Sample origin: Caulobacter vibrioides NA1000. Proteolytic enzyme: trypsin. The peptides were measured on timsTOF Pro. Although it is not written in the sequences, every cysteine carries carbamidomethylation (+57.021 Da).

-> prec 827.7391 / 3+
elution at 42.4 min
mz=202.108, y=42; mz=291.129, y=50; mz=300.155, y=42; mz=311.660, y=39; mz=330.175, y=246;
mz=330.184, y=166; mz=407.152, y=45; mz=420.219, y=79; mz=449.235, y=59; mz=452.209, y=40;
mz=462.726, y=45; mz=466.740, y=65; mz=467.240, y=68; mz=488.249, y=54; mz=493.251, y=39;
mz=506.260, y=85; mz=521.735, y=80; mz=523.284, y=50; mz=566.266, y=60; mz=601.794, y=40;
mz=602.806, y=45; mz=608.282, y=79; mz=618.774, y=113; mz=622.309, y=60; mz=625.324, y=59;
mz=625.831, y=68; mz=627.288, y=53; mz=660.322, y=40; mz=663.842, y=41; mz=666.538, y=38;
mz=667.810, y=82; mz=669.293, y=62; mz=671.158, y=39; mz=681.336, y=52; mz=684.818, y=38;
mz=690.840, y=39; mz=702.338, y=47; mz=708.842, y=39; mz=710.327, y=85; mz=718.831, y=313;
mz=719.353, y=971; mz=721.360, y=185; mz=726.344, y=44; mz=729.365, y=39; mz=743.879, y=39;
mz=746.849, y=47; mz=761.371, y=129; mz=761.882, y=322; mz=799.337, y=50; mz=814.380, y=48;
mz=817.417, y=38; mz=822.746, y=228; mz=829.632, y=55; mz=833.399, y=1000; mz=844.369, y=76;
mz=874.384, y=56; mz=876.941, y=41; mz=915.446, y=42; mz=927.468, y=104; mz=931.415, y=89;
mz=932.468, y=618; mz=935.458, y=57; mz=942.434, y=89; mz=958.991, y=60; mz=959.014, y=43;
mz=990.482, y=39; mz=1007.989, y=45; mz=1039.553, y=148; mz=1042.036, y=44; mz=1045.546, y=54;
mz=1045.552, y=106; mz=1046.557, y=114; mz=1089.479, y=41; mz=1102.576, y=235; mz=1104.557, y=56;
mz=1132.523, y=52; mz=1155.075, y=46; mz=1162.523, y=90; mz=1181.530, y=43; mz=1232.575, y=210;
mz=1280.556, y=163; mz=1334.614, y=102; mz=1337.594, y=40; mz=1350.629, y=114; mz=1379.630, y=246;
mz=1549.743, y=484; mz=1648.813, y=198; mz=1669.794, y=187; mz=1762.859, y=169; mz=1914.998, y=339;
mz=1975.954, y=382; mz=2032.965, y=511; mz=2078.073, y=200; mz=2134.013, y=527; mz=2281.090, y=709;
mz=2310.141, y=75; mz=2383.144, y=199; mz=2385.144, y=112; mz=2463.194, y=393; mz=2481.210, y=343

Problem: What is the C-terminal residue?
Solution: K (lysine).

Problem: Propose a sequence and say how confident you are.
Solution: VTFTGPGGHSYGAFGIVNPMAAMAK [0.99]

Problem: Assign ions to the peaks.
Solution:
y6^2+: 311.66
b3-H2O: 330.18
y4: 420.22
b4: 449.24
y9^2+: 466.74
y9^2+ iso1: 467.24
b5-H2O: 488.25
b5: 506.26
y10^2+: 523.28
y6: 622.31
y12^2+: 625.32
y12^2+ iso1: 625.83
y7-NH3: 702.34
b15^2+: 718.83
y7: 719.35
y8: 833.40
y9-NH3: 915.45
y9: 932.47
y21-H2O^2+: 1007.99
y10: 1045.55
y10 iso1: 1046.56
y11: 1102.58
b23^2+: 1132.52
b13: 1232.58
b14: 1379.63
b16: 1549.74
b17: 1648.81
b18: 1762.86
y20: 1975.95
y21: 2032.97
y22: 2134.01
y23: 2281.09
prec: 2481.21
Likely also present: HYTGAPAEDVQQFILFTNYNR, 3+, precursor 828.73. Ions: y4 566.27, b6 627.29, y6 814.38, y7 927.47